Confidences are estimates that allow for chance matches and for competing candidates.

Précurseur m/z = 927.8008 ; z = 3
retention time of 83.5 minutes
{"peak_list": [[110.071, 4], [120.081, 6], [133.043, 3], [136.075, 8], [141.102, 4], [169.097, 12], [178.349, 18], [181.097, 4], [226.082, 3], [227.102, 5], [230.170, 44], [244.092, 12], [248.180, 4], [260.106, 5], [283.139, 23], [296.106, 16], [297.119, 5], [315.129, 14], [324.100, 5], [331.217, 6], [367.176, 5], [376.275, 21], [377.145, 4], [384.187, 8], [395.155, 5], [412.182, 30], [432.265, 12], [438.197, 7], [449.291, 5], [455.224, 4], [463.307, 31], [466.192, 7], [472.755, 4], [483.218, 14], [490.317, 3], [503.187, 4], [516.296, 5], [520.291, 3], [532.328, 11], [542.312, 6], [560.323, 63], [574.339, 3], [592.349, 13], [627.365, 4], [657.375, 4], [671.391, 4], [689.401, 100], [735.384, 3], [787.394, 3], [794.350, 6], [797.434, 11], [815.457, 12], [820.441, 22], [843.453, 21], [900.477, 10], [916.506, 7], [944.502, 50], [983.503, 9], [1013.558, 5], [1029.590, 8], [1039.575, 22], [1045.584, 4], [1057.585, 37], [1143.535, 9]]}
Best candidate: [+229.1629]-TTQPWTIPANEAVC[+57.0215]YMPESK[+229.1629], probability 0.99
Formula: C118[13C]8H195N27[15N]2O37S2; Precursor error: -4.1 ppm; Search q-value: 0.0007; Neutral mass: 2780.381 Da; Specificity: one end was not made by the enzyme
What each peak is: y4 689.401; b3 560.323; b6 944.502; tag ion 230.170; b7 1057.585; y2 463.307; PANE internal 412.182; PAN internal 283.139; b7-H2O 1039.575; y5 820.441; y1 376.275; b5 843.453; C[+57.0215]Y-CO internal 296.106; PANEA internal 483.218; ANE internal 315.129; y3 592.349; b2 432.265; a5 815.457; NE internal 244.092; PA internal 169.097; a3 532.328; y7 1143.535; y6 983.503; imm(Y) 136.075; a7 1029.590; a6 916.506; b3-H2O 542.312; b1 331.217; C[+57.0215]Y internal 324.100; ANE-H2O internal 297.119; VC[+57.0215] internal 260.106; PE internal 227.102; PA-CO internal 141.102; b4 657.375; y4-H2O 671.391; NE-H2O internal 226.082; y3-H2O 574.339; imm(C(cam)) 133.043

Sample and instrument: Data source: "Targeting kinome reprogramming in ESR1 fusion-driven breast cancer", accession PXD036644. Species listed for the study: Homo sapiens and Mus musculus. The study profiles proteome, phosphoproteome and enriched kinome of estrogen receptor-positive breast cancer patient-derived xenograft tumors, including ESR1 fusion-driven models, to find kinase reprogramming that could be targeted. Tumors were compared in multiplexed TMT experiments with deep fractionation and by targeted kinobead assays. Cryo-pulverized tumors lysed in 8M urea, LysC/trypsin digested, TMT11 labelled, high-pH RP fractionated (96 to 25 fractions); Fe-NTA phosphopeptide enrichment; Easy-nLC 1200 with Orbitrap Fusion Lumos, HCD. The sample: material: patient-derived xenograft tumor; clinical group: ER-positive breast cancer; fraction: 04. Enzymatic digestion was performed using trypsin. The fragmentation method was HCD.